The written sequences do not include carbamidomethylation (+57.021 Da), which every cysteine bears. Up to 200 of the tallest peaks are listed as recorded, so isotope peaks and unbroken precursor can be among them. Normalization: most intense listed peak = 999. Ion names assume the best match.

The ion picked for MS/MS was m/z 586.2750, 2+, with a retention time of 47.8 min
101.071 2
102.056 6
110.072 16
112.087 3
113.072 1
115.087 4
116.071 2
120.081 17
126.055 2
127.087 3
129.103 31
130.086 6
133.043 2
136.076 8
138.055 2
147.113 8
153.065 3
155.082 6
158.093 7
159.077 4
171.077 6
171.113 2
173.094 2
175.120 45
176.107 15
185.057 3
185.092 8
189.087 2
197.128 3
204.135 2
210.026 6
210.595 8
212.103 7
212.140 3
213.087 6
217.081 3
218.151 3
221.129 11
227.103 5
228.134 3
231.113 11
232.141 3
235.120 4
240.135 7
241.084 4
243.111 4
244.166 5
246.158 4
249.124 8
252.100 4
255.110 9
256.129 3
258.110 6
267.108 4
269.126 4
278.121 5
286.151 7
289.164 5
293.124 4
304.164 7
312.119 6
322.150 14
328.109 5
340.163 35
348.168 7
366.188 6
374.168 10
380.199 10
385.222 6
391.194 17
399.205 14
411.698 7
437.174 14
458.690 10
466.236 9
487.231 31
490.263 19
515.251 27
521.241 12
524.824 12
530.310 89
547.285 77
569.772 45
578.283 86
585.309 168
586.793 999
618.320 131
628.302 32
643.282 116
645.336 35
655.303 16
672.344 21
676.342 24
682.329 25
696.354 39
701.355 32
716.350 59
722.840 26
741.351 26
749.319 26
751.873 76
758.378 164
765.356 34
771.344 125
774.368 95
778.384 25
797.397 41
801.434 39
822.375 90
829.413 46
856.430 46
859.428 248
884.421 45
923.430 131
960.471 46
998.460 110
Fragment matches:
mz,ion
112.087,immonium R-NH3
120.081,immonium F
158.093,y1-NH3
175.120,y1
221.129,a2
228.134,int AGV
231.113,b2-H2O
249.124,b2
374.168,y3-NH3
391.194,y3
411.698,y8++
490.263,y4
547.285,y5
618.320,y6
701.355,y7-CH4SO
758.378,y8-CH4SO
765.356,y7
822.375,y8
859.428,y9-CH4SO
923.430,y9
960.471,y10-CH4SO
Peptide: FTTGM(+15.99)AGVTDR [99%]
Theoretical neutral mass: 1170.5339 Da
Mass error: +1.3 ppm
Share of listed intensity explained: 27%
Bond coverage: 8 of 10
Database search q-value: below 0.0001
Observed mass: 1170.535 Da

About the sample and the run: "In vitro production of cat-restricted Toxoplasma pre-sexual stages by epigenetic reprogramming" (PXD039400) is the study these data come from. The study covers Homo sapiens and Toxoplasma gondii RH. Protease: trypsin. Mass spectrometer: Q Exactive HF.